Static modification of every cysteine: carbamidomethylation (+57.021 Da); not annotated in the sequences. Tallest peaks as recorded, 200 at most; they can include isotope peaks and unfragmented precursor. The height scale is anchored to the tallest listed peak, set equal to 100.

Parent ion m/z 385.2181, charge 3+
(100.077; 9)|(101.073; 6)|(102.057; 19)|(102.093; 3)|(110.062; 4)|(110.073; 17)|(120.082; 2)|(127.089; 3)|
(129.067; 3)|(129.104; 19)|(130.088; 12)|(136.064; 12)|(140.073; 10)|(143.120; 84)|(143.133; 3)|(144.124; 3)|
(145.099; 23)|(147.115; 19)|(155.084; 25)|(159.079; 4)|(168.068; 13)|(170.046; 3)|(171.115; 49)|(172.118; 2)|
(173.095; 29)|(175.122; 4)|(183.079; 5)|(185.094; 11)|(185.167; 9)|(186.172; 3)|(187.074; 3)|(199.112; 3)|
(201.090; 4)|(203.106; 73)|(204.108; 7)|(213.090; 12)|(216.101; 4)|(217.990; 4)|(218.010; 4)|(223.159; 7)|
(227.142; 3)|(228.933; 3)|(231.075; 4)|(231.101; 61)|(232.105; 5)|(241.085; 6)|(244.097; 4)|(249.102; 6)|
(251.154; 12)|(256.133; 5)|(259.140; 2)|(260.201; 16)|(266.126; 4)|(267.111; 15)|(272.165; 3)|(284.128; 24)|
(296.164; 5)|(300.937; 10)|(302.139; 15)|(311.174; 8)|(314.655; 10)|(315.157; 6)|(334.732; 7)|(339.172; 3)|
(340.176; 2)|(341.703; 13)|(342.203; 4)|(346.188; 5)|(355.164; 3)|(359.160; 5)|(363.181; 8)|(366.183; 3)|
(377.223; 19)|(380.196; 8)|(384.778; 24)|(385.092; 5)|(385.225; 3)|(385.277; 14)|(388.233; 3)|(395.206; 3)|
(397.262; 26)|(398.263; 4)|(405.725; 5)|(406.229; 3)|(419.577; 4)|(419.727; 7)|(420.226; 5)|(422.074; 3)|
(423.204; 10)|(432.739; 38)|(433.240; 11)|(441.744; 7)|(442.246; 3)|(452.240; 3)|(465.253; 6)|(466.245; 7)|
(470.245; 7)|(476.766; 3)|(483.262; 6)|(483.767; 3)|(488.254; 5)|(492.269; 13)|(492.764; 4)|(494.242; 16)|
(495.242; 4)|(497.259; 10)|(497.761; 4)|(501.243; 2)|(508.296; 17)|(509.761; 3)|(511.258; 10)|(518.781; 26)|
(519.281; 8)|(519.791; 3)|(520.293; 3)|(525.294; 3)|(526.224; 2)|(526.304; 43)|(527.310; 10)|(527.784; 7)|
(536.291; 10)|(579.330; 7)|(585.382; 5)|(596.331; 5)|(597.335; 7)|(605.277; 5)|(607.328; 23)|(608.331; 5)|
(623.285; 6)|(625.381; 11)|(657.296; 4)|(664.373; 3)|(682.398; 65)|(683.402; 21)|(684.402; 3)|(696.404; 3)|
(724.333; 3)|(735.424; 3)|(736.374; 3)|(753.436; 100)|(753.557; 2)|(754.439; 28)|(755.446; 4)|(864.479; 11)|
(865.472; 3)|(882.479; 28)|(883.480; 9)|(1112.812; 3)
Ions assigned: 147.115 = y1 +K, 260.201 = y2 +I, 397.262 = y3 +H, 526.304 = y4 +E, 625.381 = y5 +V, 682.398 = y6 +G, 341.703 = y6²⁺, 753.436 = y7 +A, 377.223 = y7²⁺, 882.479 = y8 +E, 441.744 = y8²⁺, 492.269 = y9²⁺ +T, 527.784 = y10²⁺ +A, 171.115 = b2 +VA, 272.165 = b3 +T, 129.104 = y1-H2O, 130.088 = y1-NH3, 508.296 = y4-H2O, 735.424 = y7-H2O, 432.739 = y8-H2O²⁺, 483.262 = y9-H2O²⁺, 518.781 = y10-H2O²⁺, 511.258 = b6-H2O, 143.120 = a2, 101.073 = internal AG-CO, 129.067 = internal AG, 145.099 = internal AT-CO, 155.084 = internal AT-H2O, 173.095 = internal AT, 183.079 = internal EA-H2O, 201.090 = internal EA, 203.106 = internal TE-CO, 213.090 = internal TE-H2O, 223.159 = internal HI-CO, 231.101 = internal TE, 249.102 = internal EH-H2O, 251.154 = internal HI, 267.111 = internal EH, 284.128 = internal ATE-H2O, 302.139 = internal ATE, 359.160 = internal TEAG, 366.183 = internal VEH, 380.196 = internal EHI, 423.204 = internal GVEH, 102.057 = immonium E, 110.073 = immonium H, 144.124 = a2 13C, 172.118 = b2 13C, 204.108 = internal TE-CO 13C, 232.105 = internal TE 13C, 342.203 = y6²⁺ 13C, 398.263 = y3 13C, 433.240 = y8-H2O²⁺ 13C, 442.246 = y8²⁺ 13C, 483.767 = y9-H2O²⁺ 13C, 519.281 = y10-H2O²⁺ 13C, 527.310 = y4 13C, 683.402 = y6 13C, 684.402 = y6 13C2, 754.439 = y7 13C, 755.446 = y7 13C2, 883.480 = y8 13C
Hits:
- VATEAGVEHIK (99%)
Mods: none
Molecular formula: C50H84N14O17
Monoisotopic mass: 1152.6139 Da
Mass error: +16.1 ppm
Bond coverage: 10 of 10
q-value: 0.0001

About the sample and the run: Digestion enzyme: trypsin. How were the spectra acquired? On Q Exactive HF-X, using HCD.